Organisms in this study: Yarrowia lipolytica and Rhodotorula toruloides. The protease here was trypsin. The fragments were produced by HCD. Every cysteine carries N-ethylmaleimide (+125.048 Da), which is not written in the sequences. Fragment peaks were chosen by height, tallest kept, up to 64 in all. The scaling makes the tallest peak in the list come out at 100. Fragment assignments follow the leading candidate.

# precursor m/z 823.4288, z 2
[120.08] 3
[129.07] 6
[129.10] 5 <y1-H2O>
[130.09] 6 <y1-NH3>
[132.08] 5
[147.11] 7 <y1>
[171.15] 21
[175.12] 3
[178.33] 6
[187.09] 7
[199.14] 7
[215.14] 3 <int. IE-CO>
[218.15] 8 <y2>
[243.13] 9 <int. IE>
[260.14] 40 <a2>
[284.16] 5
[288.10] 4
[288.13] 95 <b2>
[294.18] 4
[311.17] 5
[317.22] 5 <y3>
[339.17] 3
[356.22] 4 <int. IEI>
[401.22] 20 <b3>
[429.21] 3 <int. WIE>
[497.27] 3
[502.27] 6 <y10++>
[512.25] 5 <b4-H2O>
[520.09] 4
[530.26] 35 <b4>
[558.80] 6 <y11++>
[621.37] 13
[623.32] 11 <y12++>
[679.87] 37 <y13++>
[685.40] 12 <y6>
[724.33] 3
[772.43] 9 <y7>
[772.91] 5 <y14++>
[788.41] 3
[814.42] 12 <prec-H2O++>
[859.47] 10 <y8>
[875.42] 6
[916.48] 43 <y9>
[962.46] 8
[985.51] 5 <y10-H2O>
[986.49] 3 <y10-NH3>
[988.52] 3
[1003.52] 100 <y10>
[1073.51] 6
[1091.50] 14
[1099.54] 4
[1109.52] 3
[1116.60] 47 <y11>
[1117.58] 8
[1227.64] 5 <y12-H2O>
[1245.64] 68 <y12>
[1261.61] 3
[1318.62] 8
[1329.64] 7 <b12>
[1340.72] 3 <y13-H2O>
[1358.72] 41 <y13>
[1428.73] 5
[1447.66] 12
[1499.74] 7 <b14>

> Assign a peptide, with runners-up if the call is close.
* TWIEISGSSPRDVAK - near certain, 99%

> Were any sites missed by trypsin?
The sequence shows 1: after R11.

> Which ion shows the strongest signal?
Ion y10 is the peak at m/z 1003.52: the last 10 residues (SGSSPRDVAK), charge 1+.

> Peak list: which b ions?
b2, b3, b4, b12 and b14.